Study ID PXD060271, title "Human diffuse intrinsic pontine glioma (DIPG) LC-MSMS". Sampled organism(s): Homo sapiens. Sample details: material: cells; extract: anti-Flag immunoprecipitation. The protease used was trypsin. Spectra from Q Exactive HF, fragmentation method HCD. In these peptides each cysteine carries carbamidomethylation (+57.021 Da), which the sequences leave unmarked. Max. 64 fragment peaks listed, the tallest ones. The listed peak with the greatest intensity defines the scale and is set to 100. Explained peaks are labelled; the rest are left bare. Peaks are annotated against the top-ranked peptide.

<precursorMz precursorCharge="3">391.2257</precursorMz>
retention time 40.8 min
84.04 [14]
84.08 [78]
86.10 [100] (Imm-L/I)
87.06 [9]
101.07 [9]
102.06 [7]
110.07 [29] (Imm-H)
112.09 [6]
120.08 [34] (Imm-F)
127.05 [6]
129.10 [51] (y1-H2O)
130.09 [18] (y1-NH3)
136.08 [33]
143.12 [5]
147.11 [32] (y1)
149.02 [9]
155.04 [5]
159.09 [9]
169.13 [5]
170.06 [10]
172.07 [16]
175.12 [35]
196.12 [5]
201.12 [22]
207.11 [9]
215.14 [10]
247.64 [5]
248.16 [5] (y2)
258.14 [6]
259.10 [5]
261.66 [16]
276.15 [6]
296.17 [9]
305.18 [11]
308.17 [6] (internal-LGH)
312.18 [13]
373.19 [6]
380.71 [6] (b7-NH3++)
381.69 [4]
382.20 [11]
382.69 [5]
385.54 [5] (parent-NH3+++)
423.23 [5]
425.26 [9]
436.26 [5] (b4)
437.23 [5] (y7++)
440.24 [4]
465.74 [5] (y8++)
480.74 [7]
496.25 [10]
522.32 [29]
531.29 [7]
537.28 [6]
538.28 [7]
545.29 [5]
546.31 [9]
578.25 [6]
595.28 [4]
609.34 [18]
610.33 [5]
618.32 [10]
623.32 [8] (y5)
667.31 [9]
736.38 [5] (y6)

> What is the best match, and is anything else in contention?
KLGHLNNFTK
Assignment confidence: very strong, 99%
Alternative assignments: none

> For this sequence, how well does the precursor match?
The calculated value is m/z 391.2243, and the resulting error is +3.7 ppm.

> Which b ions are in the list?
b4.

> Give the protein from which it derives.
Rapamycin-insensitive companion of mTOR (RICTOR, Q6R327), residues 56 to 65.

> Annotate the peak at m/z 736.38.
The peak at m/z 736.38 is the ion y6, which here means the last 6 residues (LNNFTK), charge 1+.